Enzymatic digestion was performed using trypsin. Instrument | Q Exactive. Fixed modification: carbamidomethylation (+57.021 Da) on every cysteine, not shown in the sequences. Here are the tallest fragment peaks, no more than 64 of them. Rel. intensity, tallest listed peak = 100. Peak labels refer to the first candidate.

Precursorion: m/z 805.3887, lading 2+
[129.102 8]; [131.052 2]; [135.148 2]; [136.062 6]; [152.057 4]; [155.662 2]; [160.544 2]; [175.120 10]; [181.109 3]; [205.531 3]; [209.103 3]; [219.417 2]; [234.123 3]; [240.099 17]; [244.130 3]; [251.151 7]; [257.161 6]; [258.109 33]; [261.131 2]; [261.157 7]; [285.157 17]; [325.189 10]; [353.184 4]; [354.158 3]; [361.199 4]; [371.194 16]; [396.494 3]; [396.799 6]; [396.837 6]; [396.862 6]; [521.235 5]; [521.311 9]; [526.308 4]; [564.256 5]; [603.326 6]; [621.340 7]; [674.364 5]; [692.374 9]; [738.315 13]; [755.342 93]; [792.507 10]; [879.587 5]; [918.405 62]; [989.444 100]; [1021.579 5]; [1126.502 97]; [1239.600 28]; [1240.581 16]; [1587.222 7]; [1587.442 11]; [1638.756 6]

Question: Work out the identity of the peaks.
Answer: y1 = 175.120, y2 = 361.199, y3 = 521.235, y5 = 755.342, y6 = 918.405, y7 = 989.444, y8 = 1126.502, b2 = 258.109, b3 = 371.194, b5 = 621.340, b6 = 692.374, y5-NH3 = 738.315, b2-H2O = 240.099, b3-H2O = 353.184, b5-H2O = 603.326, b6-H2O = 674.364, int HA-CO = 181.109, int HA = 209.103, int LH = 251.151

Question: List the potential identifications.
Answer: EQILHAYPHCWR
Assignment confidence: high, 99%

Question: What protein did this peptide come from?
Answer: Isoleucine--tRNA ligase (ileS, A0AAE6ITW3, Treponema phagedenis), residues 411 to 422.

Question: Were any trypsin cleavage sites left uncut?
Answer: It has none.

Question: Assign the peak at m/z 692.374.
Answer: For m/z 692.374, the assignment is b6: the first 6 residues (EQILHA), charge 1+.